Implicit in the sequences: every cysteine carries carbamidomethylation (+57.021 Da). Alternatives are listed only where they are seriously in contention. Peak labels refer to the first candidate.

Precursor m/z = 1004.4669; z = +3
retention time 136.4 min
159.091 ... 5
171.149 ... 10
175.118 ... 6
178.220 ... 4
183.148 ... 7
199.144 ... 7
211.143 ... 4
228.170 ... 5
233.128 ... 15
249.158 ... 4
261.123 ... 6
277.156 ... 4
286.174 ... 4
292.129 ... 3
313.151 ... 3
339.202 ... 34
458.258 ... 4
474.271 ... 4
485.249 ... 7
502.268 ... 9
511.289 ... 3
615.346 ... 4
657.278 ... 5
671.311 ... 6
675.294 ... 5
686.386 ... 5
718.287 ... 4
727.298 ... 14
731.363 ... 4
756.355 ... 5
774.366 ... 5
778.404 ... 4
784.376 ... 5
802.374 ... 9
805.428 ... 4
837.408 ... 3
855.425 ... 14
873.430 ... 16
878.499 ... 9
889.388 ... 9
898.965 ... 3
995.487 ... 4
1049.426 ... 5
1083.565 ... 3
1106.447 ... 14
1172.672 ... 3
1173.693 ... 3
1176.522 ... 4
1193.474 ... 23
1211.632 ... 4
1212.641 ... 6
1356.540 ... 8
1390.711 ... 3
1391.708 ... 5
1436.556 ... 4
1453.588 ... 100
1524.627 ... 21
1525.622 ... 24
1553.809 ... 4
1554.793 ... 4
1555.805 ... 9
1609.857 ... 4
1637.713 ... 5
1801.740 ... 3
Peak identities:
y1	175.118
y3	485.249
y5	671.311
y7	889.388
y8	1049.426
y9	1106.447
y10	1193.474
y11	1356.540
y12	1453.588
y12++	727.298
y13	1524.627
y14	1637.713
b2	199.144
b3	286.174
b5	458.258
b8	731.363
b10	873.430
b12	1083.565
b13	1211.632
y12-NH3	1436.556
y12-H2O++	718.287
b4-H2O	339.202
b6-H2O	511.289
b9-H2O	784.376
b10-H2O	855.425
a2	171.149
internal PL-CO	183.148
internal PL	211.143
internal PY-CO	233.128
internal YL-CO	249.158
internal PY	261.123
internal YL	277.156
internal QY	292.129
internal PLQY	502.268
internal PLQYL	615.346
internal PLQYLA	686.386
b13 isotope	1212.641
y13 isotope	1525.622
Sequences that fit:
  VVSATASDAAPLQYLAPYSGCSMGEYFR	almost certain, 99%
Elemental formula: C133H199N33O43S2
Share of listed intensity explained: 78%
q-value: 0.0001
Protein match: ATP synthase F(1) complex subunit alpha, mitochondrial (ATP5F1A, P25705)
Location: 274-301
Organism: Homo sapiens
Precursor neutral mass: 3010.379 Da
Order not fixed by the main ion series: A4-T5, A6-D8, P11-L12, S22-M23, G24-E25, Y26-F27

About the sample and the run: Species sampled: Homo sapiens. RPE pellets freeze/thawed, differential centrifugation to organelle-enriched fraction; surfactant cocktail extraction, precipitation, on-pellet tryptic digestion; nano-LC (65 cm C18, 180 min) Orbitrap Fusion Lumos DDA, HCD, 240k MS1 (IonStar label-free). Protease: trypsin. Note that the instrument was Orbitrap Fusion Lumos.